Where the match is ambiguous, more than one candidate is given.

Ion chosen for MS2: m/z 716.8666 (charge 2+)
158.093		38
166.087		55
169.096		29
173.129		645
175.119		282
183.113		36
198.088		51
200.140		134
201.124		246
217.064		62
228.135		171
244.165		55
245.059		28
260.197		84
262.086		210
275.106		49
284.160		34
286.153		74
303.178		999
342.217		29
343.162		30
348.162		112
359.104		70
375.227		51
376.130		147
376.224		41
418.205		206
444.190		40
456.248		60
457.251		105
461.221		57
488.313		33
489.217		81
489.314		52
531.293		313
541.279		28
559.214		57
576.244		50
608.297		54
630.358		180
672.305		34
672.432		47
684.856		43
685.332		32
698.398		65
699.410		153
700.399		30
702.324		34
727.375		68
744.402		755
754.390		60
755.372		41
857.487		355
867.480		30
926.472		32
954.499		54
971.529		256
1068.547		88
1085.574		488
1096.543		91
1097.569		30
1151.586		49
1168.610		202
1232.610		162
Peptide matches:
- TVM[Oxidation]NNINVLDQR	near certain, 99%
Calculated mass: 1431.7140 Da
Residues the ladder does not order: T1-V2
Explained peaks:
y1-NH3	158.093
a2	173.129
y1	175.119
b2-H2O	183.113
int(NI-CO)	200.140
b2	201.124
int(NI)	228.135
int(M[Oxidation]N)	262.086
b3-CH4SO	284.160
y2-NH3	286.153
y2	303.178
b3	348.162
int(M[Oxidation]NN)	376.130
y3	418.205
b4-H2O	444.190
int(VLDQ)	456.248
int(M[Oxidation]NNI)	489.217
y4	531.293
b5-NH3	559.214
b5	576.244
y10-NH3++	608.297
y5	630.358
b6-NH3	672.305
y6-NH3	727.375
y6	744.402
y7	857.487
y8-NH3	954.499
y8	971.529
y9-NH3	1068.547
y9	1085.574
y10-CH4SO	1168.610
y10	1232.610

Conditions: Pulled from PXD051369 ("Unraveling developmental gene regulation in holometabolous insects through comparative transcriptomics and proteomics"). The biological material was derived from Bombyx mori. The sample: material: whole animal; time: pupa, day 3 post-pupation; stage: pupa. Proteolysis: trypsin. Instrument used: Orbitrap Exploris 480. Fragmentation used: HCD.